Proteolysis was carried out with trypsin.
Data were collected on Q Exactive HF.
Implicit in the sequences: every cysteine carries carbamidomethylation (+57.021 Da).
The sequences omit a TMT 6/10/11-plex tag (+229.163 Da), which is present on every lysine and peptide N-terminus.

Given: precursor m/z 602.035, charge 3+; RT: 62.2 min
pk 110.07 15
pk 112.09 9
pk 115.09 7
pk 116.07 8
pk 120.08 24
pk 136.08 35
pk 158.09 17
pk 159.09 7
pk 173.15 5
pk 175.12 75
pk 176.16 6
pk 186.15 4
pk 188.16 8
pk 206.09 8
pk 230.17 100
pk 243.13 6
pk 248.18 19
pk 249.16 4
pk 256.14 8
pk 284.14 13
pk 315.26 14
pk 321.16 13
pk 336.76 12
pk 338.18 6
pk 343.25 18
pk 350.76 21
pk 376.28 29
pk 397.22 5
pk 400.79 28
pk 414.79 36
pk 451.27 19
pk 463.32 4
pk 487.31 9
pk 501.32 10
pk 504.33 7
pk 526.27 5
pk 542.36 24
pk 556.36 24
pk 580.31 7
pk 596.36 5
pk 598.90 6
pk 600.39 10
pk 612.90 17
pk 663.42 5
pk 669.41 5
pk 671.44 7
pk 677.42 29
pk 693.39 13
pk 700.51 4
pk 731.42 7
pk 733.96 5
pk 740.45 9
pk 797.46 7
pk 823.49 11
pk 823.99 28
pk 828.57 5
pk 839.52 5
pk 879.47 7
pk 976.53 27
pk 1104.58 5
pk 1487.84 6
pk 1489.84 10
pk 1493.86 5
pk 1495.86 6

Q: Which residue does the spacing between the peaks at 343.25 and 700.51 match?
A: Spacing 357.26 -> lysine (K) with a TMT 6/10/11-plex tag, residue mass 357.26.

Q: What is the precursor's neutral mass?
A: 1803.083 Da = 3 × (m/z − 1.00728).

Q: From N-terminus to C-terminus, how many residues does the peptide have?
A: Its length is 10 residues.

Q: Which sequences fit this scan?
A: LKQPWLELYR
Reliability: confident, 99%

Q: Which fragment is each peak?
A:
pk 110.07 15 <unassigned>
pk 112.09 9 <imm. R-NH3>
pk 115.09 7 <unassigned>
pk 116.07 8 <unassigned>
pk 120.08 24 <unassigned>
pk 136.08 35 <imm. Y>
pk 158.09 17 <y1-NH3>
pk 159.09 7 <imm. W>
pk 173.15 5 <unassigned>
pk 175.12 75 <y1>
pk 176.16 6 <unassigned>
pk 186.15 4 <unassigned>
pk 188.16 8 <unassigned>
pk 206.09 8 <unassigned>
pk 230.17 100 <intact tag>
pk 243.13 6 <internal LE>
pk 248.18 19 <unassigned>
pk 249.16 4 <unassigned>
pk 256.14 8 <internal PW-CO>
pk 284.14 13 <internal PW>
pk 315.26 14 <a1>
pk 321.16 13 <y2-NH3>
pk 336.76 12 <unassigned>
pk 338.18 6 <y2>
pk 343.25 18 <b1>
pk 350.76 21 <b2²⁺>
pk 376.28 29 <unassigned>
pk 397.22 5 <internal PWL>
pk 400.79 28 <unassigned>
pk 414.79 36 <b3²⁺>
pk 451.27 19 <y3>
pk 463.32 4 <b4²⁺>
pk 487.31 9 <unassigned>
pk 501.32 10 <unassigned>
pk 504.33 7 <unassigned>
pk 526.27 5 <internal PWLE>
pk 542.36 24 <unassigned>
pk 556.36 24 <b5²⁺>
pk 580.31 7 <y4>
pk 596.36 5 <p-NH3³⁺>
pk 598.90 6 <unassigned>
pk 600.39 10 <unassigned>
pk 612.90 17 <b6²⁺>
pk 663.42 5 <unassigned>
pk 669.41 5 <unassigned>
pk 671.44 7 <unassigned>
pk 677.42 29 <b7²⁺>
pk 693.39 13 <y5>
pk 700.51 4 <b2>
pk 731.42 7 <y9²⁺>
pk 733.96 5 <b8²⁺>
pk 740.45 9 <unassigned>
pk 797.46 7 <unassigned>
pk 823.49 11 <unassigned>
pk 823.99 28 <unassigned>
pk 828.57 5 <b3>
pk 839.52 5 <unassigned>
pk 879.47 7 <y6>
pk 976.53 27 <y7>
pk 1104.58 5 <y8>
pk 1487.84 6 <unassigned>
pk 1489.84 10 <unassigned>
pk 1493.86 5 <unassigned>
pk 1495.86 6 <unassigned>
Likely also present: LSAPAAVVAPQAIAAAR, charge 3, m/z 602.70; its peaks: b3 (501.32); b5 (669.41); b6 (740.45); y8 (797.46); b7 (839.52)